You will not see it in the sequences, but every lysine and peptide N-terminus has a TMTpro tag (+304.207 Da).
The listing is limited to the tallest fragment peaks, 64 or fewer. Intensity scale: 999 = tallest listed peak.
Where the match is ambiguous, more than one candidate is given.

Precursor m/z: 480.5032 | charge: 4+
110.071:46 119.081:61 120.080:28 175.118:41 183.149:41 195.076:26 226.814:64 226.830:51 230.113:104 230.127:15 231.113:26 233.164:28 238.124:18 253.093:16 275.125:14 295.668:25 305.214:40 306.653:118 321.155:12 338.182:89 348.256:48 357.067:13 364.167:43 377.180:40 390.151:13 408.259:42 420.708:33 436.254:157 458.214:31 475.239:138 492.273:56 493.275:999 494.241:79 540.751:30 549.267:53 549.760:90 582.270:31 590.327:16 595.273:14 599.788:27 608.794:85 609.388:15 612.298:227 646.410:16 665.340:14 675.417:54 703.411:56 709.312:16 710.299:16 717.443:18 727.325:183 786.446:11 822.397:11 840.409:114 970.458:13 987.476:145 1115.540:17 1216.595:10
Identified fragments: y1 +R = 175.12; y2 +Y = 338.18; y3 +H = 475.24; y3^2 = 238.12; y4 +H = 612.30; y4^2 = 306.65; y5 +D = 727.33; y5^2 = 364.17; y6 +I = 840.41; y6^2 = 420.71; y7 +F = 987.48; y7^2 = 494.24; y8 +Q = 1115.54; y9^2 +T = 608.79; y10^2 +I = 665.34; b1 +M = 436.25; b2 +G = 493.28; b3 +P = 590.33; b4 +I = 703.41; y2-NH3 = 321.16; y3-NH3 = 458.21; y4-NH3 = 595.27; y5-H2O = 709.31; y5-NH3 = 710.30; y6-H2O = 822.40; y7-NH3 = 970.46; y8-H2O^2 = 549.27; y8-NH3^2 = 549.76; y9-H2O^2 = 599.79; b5-H2O = 786.45; a1 = 408.26; a4 = 675.42; internal TQ = 230.11; internal DH = 253.09; internal HH = 275.13; internal TQF = 377.18; internal DHH = 390.15; H immonium = 110.07; F immonium = 120.08; whole tag = 305.21
Putative peptide: MGPITQFIDHHYR (99%)
Elemental formula: C81[13C]7H132N22[15N]2O22S
Calculated monoisotopic mass: 1917.9844 Da
Precursor error: -0.4 ppm
Intensity explained: 85%
Bonds covered: 12 of 12
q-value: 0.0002
Protein match: Dys protein (dys, Q6MKN9)
Taxon: Bdellovibrio bacteriovorus

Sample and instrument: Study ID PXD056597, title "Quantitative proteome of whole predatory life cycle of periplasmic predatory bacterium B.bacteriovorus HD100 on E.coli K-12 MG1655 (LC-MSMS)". Source organism: Bdellovibrio bacteriovorus HD100. Protease used: trypsin. Acquired on Orbitrap Fusion Lumos.